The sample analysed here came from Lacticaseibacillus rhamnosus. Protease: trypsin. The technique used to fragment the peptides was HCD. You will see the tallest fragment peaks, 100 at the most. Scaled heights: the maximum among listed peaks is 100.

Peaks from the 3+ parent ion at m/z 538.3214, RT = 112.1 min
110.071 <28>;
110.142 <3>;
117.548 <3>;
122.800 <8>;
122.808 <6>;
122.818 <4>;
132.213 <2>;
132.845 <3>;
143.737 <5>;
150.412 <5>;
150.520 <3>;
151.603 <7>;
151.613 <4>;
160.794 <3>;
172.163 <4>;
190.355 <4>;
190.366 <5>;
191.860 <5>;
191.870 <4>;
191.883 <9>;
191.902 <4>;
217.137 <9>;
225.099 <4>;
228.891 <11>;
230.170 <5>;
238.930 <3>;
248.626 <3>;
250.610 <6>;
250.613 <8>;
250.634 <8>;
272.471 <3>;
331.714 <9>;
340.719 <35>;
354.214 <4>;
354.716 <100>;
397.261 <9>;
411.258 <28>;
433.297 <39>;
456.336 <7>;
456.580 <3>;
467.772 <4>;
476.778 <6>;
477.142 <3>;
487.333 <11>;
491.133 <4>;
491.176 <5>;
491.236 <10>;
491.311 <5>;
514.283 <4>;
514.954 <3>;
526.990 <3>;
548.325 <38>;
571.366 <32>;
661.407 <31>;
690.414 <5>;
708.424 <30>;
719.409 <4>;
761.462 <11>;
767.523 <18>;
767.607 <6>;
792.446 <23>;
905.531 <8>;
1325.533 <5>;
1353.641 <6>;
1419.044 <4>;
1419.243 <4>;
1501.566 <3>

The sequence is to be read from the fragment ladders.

Precursor record: m/z 538.3214 | charge 3+ | neutral mass 1611.942 Da.

y ions read from the C-terminal end; the starting point is water plus a proton (19.018):
y2 433.297: +414.279 = a gap consistent with G + K(+229.16)
y3 548.325: +115.028 = D
y4 661.407: +113.082 = L/I
y5 792.446: +131.039 = M
y6 905.531: +113.085 = L/I
Difference between MH+ and the last y ion: 707.42 = a stretch of undetermined residues

Reading from the N-terminal end, the b series starts at a proton (1.007):
b2 456.336: +455.329 = possibly L/I + L/I, after taking off the terminal +229.16
b3 571.366: +115.030 = possibly D
b4 708.424: +137.058 = H

Partial sequence: {455.329}{115.030}HLMLD{414.279}. Any L could be I.

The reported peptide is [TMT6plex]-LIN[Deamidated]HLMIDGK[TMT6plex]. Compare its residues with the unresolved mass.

455.329: [TMT6plex]-LI, 455.331 by calculation
115.030: N[Deamidated], 115.027 by calculation
414.279: GK[TMT6plex], 414.279 by calculation
Calculated mass 1611.942 Da; observed 1611.942 Da.

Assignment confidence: 99%
Fragment ions:
* 110.071 = imm. H
* 230.170 = cleaved tag
* 354.716 = b4²⁺
* 411.258 = b5²⁺
* 433.297 = y2
* 456.336 = b2
* 467.772 = b6-H2O²⁺
* 476.778 = b6²⁺
* 548.325 = y3
* 571.366 = b3
* 661.407 = y4
* 690.414 = b4-H2O
* 708.424 = b4
* 792.446 = y5
* 905.531 = y6